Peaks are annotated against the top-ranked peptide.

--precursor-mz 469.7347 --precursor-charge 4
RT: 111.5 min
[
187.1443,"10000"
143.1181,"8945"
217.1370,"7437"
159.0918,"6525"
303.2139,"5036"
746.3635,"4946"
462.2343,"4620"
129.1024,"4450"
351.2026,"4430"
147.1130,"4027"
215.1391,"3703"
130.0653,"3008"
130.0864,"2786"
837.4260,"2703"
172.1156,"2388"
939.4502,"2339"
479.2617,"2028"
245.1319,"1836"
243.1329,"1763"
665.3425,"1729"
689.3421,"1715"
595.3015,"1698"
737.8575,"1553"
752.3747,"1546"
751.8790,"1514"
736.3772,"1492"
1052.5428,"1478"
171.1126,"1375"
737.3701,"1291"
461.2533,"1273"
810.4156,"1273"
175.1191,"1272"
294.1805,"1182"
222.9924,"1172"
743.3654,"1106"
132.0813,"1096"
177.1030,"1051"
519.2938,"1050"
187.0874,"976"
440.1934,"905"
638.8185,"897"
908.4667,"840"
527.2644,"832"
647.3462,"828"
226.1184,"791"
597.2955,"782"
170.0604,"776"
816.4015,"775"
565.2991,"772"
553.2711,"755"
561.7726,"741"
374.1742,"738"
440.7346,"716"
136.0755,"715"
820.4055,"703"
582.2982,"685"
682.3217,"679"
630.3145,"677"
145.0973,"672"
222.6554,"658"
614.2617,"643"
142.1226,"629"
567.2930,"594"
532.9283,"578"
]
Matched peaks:
y1	147.1130
y2	294.1805
y3	351.2026
y4	479.2617
y5	665.3425
y6	736.3772
y7	837.4260
y8	908.4667
y13²⁺	751.8790
y14²⁺	816.4015
y15³⁺	582.2982
b2	245.1319
b3	374.1742
y1-H2O	129.1024
y1-NH3	130.0864
y4-H2O	461.2533
y4-NH3	462.2343
y7-NH3	820.4055
y13-NH3²⁺	743.3654
b10-H2O²⁺	561.7726
b11-H2O²⁺	597.2955
a2	217.1370
imm. W	159.0918
y13²⁺ M+1	752.3747
Peptide call: MLETNKNHATAWQGFK, probability 0.99
Formula: C83H126N24O24S
Precursor error: -0.0 ppm
Explained intensity: 44%
Source protein: Formate acetyltransferase (pflB, Q99WZ7)
Residues: 1-16
Species: Staphylococcus aureus
Measured neutral mass: 1874.910 Da
Residues the ladder does not order: T4-H8

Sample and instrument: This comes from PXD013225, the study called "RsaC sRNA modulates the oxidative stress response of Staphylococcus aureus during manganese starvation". Taxon: Staphylococcus aureus. Experimental condition: material: cytoplasmic proteins; method: label-free nanoLC-MS/MS. Cleaved with trypsin.